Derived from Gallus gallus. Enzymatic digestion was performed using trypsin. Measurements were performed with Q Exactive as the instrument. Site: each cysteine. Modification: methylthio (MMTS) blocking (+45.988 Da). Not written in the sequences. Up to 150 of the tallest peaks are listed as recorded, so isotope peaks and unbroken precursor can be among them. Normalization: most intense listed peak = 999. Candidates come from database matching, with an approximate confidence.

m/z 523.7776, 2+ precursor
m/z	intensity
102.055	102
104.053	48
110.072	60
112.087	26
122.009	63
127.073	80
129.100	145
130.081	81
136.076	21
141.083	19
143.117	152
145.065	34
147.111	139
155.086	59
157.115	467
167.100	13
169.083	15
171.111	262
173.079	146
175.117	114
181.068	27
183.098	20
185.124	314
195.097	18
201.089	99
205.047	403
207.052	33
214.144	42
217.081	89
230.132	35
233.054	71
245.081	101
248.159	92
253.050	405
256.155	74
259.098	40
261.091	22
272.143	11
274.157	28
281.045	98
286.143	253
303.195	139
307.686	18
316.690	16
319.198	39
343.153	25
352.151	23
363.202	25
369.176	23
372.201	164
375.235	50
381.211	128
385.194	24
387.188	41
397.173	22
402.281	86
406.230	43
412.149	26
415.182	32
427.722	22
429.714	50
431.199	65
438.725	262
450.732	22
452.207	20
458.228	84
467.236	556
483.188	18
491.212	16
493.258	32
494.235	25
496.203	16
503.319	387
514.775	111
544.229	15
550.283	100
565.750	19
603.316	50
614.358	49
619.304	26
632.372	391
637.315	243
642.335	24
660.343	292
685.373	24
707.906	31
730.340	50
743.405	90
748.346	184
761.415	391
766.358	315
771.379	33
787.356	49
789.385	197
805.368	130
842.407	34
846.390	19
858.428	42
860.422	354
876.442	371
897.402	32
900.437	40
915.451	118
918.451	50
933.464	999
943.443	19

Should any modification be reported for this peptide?
No reportable modification.

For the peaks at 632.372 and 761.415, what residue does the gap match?
The observed gap, 129.043, agrees with the residue mass of glutamate (E), 129.043.

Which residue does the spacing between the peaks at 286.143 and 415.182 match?
Spacing 129.039 -> glutamate (E), residue mass 129.043.

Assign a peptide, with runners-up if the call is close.
AVDEDTLRK (0.90)

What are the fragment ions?
102.055 immonium E | 112.087 immonium R-NH3 | 143.117 a(2) | 147.111 y(1) | 171.111 b(2) | 286.143 b(3) | 307.686 y(5)-H2O++ | 316.690 y(5)++ | 372.201 y(6)-H2O++ | 381.211 y(6)++ | 387.188 a(4) | 397.173 b(4)-H2O | 415.182 b(4) | 429.714 y(7)-H2O++ | 438.725 y(7)++ | 514.775 parent-H2O++ | 614.358 y(5)-H2O | 632.372 y(5) | 743.405 y(6)-H2O | 761.415 y(6) | 858.428 y(7)-H2O | 876.442 y(7) | 900.437 b(8)

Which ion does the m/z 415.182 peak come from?
The signal at m/z 415.182 corresponds to b(4), namely the first 4 residues (AVDE), charge 1+.

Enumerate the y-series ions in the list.
y1, y5, y6 and y7.

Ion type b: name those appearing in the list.
b2, b3, b4 and b8.

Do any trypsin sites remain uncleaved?
1 skipped, after R8.